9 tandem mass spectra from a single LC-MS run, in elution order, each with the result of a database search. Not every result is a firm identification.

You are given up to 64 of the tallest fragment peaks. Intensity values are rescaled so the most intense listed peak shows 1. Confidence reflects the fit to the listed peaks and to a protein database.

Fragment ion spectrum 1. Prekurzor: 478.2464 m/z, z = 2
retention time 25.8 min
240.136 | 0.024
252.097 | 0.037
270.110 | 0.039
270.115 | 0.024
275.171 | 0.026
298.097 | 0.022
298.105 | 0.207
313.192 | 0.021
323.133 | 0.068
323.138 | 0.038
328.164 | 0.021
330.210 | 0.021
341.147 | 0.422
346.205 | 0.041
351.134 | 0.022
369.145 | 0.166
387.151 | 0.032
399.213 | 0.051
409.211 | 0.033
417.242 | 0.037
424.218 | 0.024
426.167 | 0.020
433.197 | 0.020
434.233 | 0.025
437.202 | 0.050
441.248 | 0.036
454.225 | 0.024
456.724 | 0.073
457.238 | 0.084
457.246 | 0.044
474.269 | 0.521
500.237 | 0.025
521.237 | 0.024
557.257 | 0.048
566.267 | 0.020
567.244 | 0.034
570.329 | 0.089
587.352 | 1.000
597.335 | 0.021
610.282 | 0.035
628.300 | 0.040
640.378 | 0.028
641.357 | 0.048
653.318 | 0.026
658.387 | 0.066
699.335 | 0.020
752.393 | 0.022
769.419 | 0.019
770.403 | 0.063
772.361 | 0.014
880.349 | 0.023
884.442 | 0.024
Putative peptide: AD[Dehydrated]EALGAAQK
Reliability: tentative, 50%
Could also be: ADE[Dehydrated]ALGAAQK (tentative, 40%)
The peaks do not settle the modification site.
Fragment annotation for the leading candidate: 270.110 -> a3 | 275.171 -> y2 | 298.105 -> b3 | 341.147 -> a4 | 346.205 -> y3 | 351.134 -> b4-H2O | 369.145 -> b4 | 417.242 -> y4 | 457.238 -> y5-NH3 | 474.269 -> y5 | 521.237 -> b6-H2O | 570.329 -> y6-NH3 | 587.352 -> y6 | 610.282 -> b7 | 641.357 -> y7-NH3 | 658.387 -> y7 | 769.419 -> y8-H2O | 770.403 -> y8-NH3 | 884.442 -> y9

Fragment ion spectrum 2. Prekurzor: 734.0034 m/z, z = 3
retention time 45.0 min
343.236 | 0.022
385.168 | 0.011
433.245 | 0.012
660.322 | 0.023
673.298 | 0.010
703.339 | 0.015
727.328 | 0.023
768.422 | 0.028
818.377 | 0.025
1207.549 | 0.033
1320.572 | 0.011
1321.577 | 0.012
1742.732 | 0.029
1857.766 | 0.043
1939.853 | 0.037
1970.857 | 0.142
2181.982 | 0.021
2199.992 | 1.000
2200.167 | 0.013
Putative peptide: TKLDSDFADQNFN[Deamidated]GNRDNK
Reliability: good, 85%
Could also be: none of these (speculative, 15%)
Mods: deamidation on N13; Formula: C91H138N28O36; Precursor mass error: +2.5 ppm
Fragment annotation: 343.236 -> b3 | 660.322 -> b6 | 818.377 -> y7 | 1207.549 -> y10 | 1742.732 -> y15 | 1857.766 -> y16 | 1939.853 -> b17 | 1970.857 -> y17 | 2199.992 -> prec

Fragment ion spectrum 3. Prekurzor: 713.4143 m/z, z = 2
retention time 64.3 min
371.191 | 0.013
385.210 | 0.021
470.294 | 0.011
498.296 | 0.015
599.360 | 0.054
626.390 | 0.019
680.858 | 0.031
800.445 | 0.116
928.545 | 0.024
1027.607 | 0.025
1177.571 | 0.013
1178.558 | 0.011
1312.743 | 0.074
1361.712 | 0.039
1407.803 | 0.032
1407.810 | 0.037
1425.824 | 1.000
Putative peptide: LN[Deamidated]GIVKPNLFPGR
Reliability: good, 90%
Mods: deamidation on N2; Formula: C66H108N18O17; Precursor mass error: +0.0 ppm
Fragment annotation: 385.210 -> internal N[Deamidated]GIV | 498.296 -> b5 | 599.360 -> y11++ | 626.390 -> b6 | 800.445 -> y7 | 928.545 -> y8 | 1027.607 -> y9 | 1312.743 -> y12 | 1425.824 -> prec

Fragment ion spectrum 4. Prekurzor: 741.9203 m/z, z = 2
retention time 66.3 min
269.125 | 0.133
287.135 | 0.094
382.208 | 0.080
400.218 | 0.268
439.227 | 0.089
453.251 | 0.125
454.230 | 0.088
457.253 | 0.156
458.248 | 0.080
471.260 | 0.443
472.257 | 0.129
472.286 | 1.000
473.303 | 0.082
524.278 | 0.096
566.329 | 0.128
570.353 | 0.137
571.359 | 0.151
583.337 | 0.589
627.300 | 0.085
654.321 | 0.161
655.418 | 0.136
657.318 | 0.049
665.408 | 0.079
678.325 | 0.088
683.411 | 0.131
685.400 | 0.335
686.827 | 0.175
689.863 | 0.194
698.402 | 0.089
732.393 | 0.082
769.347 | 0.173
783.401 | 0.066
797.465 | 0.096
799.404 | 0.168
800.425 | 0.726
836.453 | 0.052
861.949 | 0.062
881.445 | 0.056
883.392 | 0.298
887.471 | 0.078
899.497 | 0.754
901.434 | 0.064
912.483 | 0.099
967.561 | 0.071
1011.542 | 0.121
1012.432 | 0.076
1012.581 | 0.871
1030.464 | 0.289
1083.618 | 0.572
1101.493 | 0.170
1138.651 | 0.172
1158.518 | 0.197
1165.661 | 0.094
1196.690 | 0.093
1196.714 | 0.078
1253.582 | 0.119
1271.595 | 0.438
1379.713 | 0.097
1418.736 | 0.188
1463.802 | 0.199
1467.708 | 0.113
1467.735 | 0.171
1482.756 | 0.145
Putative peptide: ASQLALVDNVPTVR
Reliability: firm, 99%
Mods: none; Formula: C64H111N19O21; Precursor mass error: +3.9 ppm
Fragment annotation: 269.125 -> b3-H2O | 287.135 -> b3 | 382.208 -> b4-H2O | 400.218 -> b4 | 453.251 -> b5-H2O | 454.230 -> b5-NH3 | 471.260 -> b5 | 472.286 -> y4 | 566.329 -> b6-H2O | 571.359 -> y5 | 655.418 -> a7 | 665.408 -> b7-H2O | 683.411 -> b7 | 685.400 -> y6 | 783.401 -> y7-NH3 | 800.425 -> y7 | 899.497 -> y8 | 912.483 -> b9 | 1011.542 -> b10 | 1012.581 -> y9 | 1083.618 -> y10 | 1196.690 -> y11

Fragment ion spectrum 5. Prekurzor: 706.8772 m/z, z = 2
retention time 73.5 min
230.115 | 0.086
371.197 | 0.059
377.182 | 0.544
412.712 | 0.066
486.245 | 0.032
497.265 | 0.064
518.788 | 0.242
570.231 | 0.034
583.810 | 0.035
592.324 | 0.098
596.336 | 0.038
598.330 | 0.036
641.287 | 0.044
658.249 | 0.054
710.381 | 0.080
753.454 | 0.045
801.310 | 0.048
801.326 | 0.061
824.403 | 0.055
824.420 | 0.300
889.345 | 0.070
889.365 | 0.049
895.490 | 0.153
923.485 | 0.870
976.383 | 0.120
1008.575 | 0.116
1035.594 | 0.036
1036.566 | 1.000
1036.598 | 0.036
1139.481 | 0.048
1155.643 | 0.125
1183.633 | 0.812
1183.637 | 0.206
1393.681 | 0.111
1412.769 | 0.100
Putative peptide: RPWGVNNVIFPN
Reliability: firm, 99%
Mods: none; Formula: C66H97N19O16; Precursor mass error: +2.7 ppm; Peptide ends: one end was not made by the enzyme
Fragment annotation: 230.115 -> y2 | 377.182 -> y3 | 412.712 -> b7++ | 497.265 -> b4 | 518.788 -> b9++ | 583.810 -> b10-NH3++ | 592.324 -> b10++ | 596.336 -> b5 | 710.381 -> b6 | 824.420 -> b7 | 895.490 -> a8 | 923.485 -> b8 | 1008.575 -> a9 | 1036.566 -> b9 | 1155.643 -> a10 | 1183.637 -> b10

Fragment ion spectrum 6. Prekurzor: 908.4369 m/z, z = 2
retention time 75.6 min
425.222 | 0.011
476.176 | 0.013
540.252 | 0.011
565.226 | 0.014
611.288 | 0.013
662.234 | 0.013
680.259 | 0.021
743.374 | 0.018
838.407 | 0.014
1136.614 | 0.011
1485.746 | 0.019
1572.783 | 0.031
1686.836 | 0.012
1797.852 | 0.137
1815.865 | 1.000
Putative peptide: ENSYADIK[Carbamidomethyl]NLADFMK
Reliability: fair, 75%
Could also be: none of these (speculative, 25%)
Fragment annotation: 425.222 -> y3 | 476.176 -> b4-H2O | 540.252 -> y4 | 565.226 -> b5 | 611.288 -> y5 | 662.234 -> b6-H2O | 680.259 -> b6 | 743.374 -> y12++ | 838.407 -> y7 | 1136.614 -> y9 | 1485.746 -> y12 | 1572.783 -> y13 | 1686.836 -> y14 | 1815.865 -> prec

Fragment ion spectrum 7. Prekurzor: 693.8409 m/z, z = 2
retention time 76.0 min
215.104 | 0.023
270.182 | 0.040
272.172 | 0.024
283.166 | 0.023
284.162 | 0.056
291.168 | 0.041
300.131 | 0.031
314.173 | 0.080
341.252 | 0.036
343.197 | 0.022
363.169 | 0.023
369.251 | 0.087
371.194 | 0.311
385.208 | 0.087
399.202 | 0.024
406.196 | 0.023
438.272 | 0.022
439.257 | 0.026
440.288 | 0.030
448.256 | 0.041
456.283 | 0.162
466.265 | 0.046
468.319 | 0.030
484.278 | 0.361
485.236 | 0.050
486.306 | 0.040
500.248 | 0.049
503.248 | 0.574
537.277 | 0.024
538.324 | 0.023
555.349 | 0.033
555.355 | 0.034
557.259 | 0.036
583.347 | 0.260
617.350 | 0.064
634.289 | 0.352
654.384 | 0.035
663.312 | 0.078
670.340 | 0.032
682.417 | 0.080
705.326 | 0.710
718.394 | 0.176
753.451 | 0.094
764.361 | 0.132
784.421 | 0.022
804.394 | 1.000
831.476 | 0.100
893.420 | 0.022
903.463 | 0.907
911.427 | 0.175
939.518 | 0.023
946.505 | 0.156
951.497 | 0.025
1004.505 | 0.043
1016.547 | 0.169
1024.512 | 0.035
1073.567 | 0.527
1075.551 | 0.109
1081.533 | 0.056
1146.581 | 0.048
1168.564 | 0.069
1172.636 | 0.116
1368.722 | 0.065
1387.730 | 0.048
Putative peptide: AFSGLFTYTVSGH
Reliability: good, 90%
Mods: none; Formula: C65H91N15O19; Precursor mass error: +4.1 ppm; Peptide ends: one end was not made by the enzyme
Fragment annotation: 300.131 -> y3 | 363.169 -> b4 | 399.202 -> y4 | 500.248 -> y5 | 663.312 -> y6 | 764.361 -> y7 | 893.420 -> y8-H2O | 911.427 -> y8 | 1024.512 -> y9 | 1081.533 -> y10 | 1168.564 -> y11

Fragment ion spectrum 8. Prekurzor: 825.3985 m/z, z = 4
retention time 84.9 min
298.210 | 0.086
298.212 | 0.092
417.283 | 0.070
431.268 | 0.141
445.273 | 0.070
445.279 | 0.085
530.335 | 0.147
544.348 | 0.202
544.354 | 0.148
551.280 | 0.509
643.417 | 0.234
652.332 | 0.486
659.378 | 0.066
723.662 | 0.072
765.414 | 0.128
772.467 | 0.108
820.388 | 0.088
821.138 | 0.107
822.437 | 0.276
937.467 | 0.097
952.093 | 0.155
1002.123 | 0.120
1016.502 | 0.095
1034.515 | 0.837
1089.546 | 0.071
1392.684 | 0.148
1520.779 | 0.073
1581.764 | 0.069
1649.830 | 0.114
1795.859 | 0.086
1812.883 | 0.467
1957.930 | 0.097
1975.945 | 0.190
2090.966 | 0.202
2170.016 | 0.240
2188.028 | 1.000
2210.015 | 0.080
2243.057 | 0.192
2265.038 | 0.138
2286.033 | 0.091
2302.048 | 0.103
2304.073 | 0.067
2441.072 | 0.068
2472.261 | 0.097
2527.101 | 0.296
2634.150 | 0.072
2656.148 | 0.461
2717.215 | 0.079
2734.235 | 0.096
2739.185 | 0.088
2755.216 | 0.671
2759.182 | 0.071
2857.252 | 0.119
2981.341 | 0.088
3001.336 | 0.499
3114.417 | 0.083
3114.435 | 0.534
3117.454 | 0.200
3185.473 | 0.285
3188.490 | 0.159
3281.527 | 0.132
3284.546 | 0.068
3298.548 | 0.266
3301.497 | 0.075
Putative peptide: IALFVVESDDPDYYEKPFNPDGITPGSYK + a sodium ion in place of a proton (+21.982 Da) (site open)
Reliability: good, 90%
Source protein: Uncharacterized protein (A0A6M4B9T0)
Fragment annotation: 298.212 -> b3 | 431.268 -> internal ALFV | 445.279 -> b4 | 544.348 -> b5 | 551.280 -> y5 | 643.417 -> b6 | 652.332 -> y6 | 765.414 -> y7 | 772.467 -> b7 | 821.138 -> prec-NH3++++ | 822.437 -> y8 | 937.467 -> y9 | 952.093 -> y25+++ | 1016.502 -> y10-H2O | 1034.515 -> y10 | 1392.684 -> y13 | 1520.779 -> y14 | 1649.830 -> y15 | 1795.859 -> y16-NH3 | 1812.883 -> y16 | 1957.930 -> y17-H2O | 1975.945 -> y17 | 2090.966 -> y18 | 2170.016 -> y19-H2O | 2188.028 -> y19 | 2265.038 -> b19 | 2527.101 -> y22 | 2656.148 -> y23 | 2755.216 -> y24 | 3001.336 -> y26 | 3114.417 -> y27 | 3185.473 -> y28 | 3298.548 -> prec

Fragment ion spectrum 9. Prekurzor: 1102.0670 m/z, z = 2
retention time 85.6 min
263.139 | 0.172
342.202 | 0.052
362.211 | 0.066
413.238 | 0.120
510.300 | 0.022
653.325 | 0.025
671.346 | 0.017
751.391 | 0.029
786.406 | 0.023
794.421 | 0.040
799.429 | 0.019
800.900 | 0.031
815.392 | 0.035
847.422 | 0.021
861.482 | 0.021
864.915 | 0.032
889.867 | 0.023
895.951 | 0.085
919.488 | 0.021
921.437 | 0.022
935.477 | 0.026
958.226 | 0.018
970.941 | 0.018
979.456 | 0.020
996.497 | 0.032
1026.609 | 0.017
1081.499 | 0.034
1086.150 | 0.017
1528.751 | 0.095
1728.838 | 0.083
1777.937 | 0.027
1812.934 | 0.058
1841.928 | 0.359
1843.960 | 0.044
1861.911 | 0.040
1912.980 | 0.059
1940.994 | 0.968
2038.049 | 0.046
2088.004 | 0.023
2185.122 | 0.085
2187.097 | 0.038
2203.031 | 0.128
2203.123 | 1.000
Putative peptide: LVEAPPSEEEKLEGYGLVPF
Reliability: good, 90%
Mods: none; Formula: C102H155N21O33; Precursor mass error: +4.5 ppm; Peptide ends: one end was not made by the enzyme
Fragment annotation: 263.139 -> y2 | 342.202 -> b3 | 362.211 -> y3 | 413.238 -> b4 | 510.300 -> b5 | 653.325 -> b12-NH3++ | 847.422 -> y15++ | 864.915 -> b16++ | 895.951 -> y16++ | 1081.499 -> b10 | 1728.838 -> b16 | 1841.928 -> b17 | 1861.911 -> y17 | 1940.994 -> b18 | 2038.049 -> b19 | 2203.123 -> prec

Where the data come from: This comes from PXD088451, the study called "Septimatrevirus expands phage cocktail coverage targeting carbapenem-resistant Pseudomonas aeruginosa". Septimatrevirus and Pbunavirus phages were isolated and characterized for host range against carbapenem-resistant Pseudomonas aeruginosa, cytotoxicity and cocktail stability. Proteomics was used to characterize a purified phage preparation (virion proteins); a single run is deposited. The protease used was trypsin. Data acquired on timsTOF HT.